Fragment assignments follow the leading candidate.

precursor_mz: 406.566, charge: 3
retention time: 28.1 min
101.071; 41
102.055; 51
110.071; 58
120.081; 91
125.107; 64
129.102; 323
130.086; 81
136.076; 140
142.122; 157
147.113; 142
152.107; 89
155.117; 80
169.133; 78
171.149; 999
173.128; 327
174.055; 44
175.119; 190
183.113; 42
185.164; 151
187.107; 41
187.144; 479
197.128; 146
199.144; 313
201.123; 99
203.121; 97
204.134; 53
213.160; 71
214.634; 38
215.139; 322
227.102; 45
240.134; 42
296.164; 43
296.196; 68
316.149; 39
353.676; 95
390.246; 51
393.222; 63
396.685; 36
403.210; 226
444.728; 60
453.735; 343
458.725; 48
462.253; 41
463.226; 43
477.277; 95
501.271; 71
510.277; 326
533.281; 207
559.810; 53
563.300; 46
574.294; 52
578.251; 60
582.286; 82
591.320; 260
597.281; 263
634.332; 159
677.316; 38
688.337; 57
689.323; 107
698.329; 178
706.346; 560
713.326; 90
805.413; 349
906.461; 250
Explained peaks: 147.113 (y(1)); 390.246 (y(3)); 477.277 (y(4)); 591.320 (y(5)); 296.164 (y(5)++); 706.346 (y(6)); 353.676 (y(6)++); 805.413 (y(7)); 403.210 (y(7)++); 906.461 (y(8)); 453.735 (y(8)++); 510.277 (y(9)++); 559.810 (y(10)++); 199.144 (b(2)); 129.102 (y(1)-H2O); 130.086 (y(1)-NH3); 574.294 (y(5)-NH3); 688.337 (y(6)-H2O); 689.323 (y(6)-NH3); 444.728 (y(8)-H2O++); 501.271 (y(9)-H2O++); 171.149 (a(2)); 173.128 (internal TV-CO); 183.113 (internal TV-H2O); 185.164 (internal VL-CO); 187.144 (internal LT-CO); 197.128 (internal LT-H2O); 201.123 (internal TV); 213.160 (internal VL); 215.139 (internal LT); 316.149 (internal TVD)
Putative peptide: VVLTVDNSSRK
Conf.: secure, 99%
Chemical formula: C51H92N16O18
Calculated mass: 1216.6776 Da
Bonds covered: 9 of 10
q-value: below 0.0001
Order not fixed by the main ion series: S9-R10

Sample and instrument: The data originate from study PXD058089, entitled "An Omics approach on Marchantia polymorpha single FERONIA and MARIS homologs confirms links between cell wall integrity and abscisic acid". Organism of origin: Marchantia polymorpha. Sample conditions: run type: fraction series; material: thallus with rhizoids; pooled conditions: Tak-1, Tak-2, Mpfer-1, Mpmri-1; extract: strong cation exchange fractionation; fraction: SCX fraction 8. Proteolytic enzyme: trypsin. Fragmentation was carried out by HCD, with Q Exactive Plus as the instrument.